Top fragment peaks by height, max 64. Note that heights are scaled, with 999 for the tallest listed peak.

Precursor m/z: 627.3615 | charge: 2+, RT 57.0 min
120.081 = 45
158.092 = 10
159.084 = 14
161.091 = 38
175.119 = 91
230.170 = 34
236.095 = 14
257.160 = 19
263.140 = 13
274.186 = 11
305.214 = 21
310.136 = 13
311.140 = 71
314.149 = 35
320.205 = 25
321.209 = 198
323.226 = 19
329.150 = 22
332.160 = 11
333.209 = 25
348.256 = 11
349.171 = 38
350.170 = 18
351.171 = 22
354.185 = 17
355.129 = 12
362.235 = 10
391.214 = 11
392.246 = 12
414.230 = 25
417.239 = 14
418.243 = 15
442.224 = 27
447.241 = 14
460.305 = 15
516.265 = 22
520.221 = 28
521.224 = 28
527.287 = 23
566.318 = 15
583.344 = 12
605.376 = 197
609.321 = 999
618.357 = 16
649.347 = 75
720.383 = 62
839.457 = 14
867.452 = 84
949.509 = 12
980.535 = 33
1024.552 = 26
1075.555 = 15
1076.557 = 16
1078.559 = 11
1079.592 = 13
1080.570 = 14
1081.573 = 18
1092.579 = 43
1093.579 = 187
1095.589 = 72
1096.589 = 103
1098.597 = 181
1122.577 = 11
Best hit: [TMTpro]-GTADAFIVR (confident)
Mods: a TMTpro tag on the N-terminus
Formula: C50[13C]7H93N13[15N]2O16
Monoisotopic mass: 1252.7100 Da
Mass error: -1.3 ppm
Explained intensity: 21%
Cleavages seen: 6 of 8
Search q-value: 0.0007
Protein match: Cation-independent mannose-6-phosphate receptor (IGF2R, P11717)
Location: 1031-1039
Peaks accounted for:
y1 175.119
y2 274.186
y5 605.376
b1 362.235
b4 649.347
b5 720.383
b6 867.452
b7 980.535
y1-NH3 158.092
y2-NH3 257.160
a6 839.457
precursor-H2O(2+) 618.357
immonium F 120.081
cleaved tag 305.214

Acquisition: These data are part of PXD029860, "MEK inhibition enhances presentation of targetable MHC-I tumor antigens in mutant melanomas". The material is from Homo sapiens. MHC-I peptide immunoprecipitation from melanoma cell lines treated with MEK inhibitors (binimetinib or trametinib), multiplexed quantitative LC-MS/MS on Orbitrap Q Exactive HF-X or Orbitrap Exploris 480. Experimental condition: strain: SK-MEL-28; material: melanoma cells. Proteins were cut into peptides with trypsin. Fragmentation: HCD; instrument: Orbitrap Exploris 480.